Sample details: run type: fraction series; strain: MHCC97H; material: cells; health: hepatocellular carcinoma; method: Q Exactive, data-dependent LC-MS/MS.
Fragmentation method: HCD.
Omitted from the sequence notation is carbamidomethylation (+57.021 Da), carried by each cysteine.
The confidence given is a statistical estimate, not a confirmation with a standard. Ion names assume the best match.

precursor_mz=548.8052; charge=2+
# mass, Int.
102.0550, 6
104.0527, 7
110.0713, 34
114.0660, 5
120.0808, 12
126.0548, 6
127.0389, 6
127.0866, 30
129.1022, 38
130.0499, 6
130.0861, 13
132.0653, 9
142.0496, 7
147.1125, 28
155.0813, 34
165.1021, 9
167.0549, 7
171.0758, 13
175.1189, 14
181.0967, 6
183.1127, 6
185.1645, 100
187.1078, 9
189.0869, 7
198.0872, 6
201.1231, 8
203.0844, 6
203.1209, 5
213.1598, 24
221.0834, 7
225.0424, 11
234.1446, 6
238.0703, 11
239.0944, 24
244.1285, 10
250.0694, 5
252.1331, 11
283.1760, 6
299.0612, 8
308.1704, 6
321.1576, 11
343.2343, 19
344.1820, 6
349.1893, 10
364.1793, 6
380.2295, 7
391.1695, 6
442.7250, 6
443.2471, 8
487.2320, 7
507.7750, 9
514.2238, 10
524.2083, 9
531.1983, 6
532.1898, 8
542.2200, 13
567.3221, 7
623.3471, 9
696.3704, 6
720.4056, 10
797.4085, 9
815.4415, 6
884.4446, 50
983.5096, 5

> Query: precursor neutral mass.
That works out to 1095.596 Da: (m/z − 1.00728) × 2.

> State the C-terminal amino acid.
Residue: lysine (K).

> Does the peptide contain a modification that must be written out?
The answer is no.

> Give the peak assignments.
y1 +K (147.1125); y3 +PV (343.2343); y5 +SH (567.3221); y6 +E (696.3704); y7 +T (797.4085); y8 +S (884.4446); y8++ (442.7250); y9 +V (983.5096); b2 +LV (213.1598); y1-H2O (129.1022); y1-NH3 (130.0861); a2 (185.1645); immonium E (102.0550); immonium H (110.0713)

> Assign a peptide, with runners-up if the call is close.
{"LVSTESHPVK": 0.99}

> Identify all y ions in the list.
y1, y3, y5, y6, y7, y8 and y9.

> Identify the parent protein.
Ribosomal RNA-processing protein 7 homolog A (RRP7A, Q9Y3A4), residues 140 to 149.

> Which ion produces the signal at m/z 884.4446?
The peak at m/z 884.4446 is the ion y8, which here means the last 8 residues (STESHPVK), charge 1+.

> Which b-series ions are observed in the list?
b2.